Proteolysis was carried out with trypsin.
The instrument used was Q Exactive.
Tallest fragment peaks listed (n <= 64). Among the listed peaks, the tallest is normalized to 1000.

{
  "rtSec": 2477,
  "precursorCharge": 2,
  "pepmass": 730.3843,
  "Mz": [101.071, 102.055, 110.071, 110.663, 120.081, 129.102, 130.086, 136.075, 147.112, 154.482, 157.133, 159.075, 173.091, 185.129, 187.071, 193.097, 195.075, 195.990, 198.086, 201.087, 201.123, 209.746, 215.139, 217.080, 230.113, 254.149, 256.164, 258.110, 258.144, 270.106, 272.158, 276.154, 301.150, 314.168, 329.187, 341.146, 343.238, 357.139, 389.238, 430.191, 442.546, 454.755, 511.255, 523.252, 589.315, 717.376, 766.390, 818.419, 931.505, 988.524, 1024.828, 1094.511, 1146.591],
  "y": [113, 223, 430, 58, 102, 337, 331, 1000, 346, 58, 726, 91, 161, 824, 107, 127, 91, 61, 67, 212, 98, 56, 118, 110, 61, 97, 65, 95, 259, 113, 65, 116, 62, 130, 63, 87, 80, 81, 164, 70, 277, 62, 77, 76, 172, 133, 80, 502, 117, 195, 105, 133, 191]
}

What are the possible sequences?
IAEGTGLTQAEIEK, 0.99

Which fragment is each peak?
101.071 → immonium Q
102.055 → immonium E
129.102 → y1-H2O+
130.086 → y1-NH3+
147.112 → y1+
157.133 → a2+
159.075 → int(GT)
173.091 → int(AE-CO)
185.129 → b2+
187.071 → int(EG)
201.087 → int(AE)
215.139 → int(LT)
230.113 → int(TQ)
254.149 → int(TGL-H2O)
258.144 → y2-H2O+
272.158 → int(TGL)
276.154 → y2+
301.150 → int(TQA)
314.168 → b3+
389.238 → y3+
430.191 → int(TQAE)
511.255 → b6-H2O+
589.315 → y5+
717.376 → y6+
818.419 → y7+
931.505 → y8+
988.524 → y9+
1146.591 → y11+

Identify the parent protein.
Transposase (putative) YhgA-like domain-containing protein (HMPREF9195_00095, A0AA87NSU3, Treponema medium), residues 282 to 295.

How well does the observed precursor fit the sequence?
Using the theoretical m/z of 730.3856, one obtains an error of -1.7 ppm.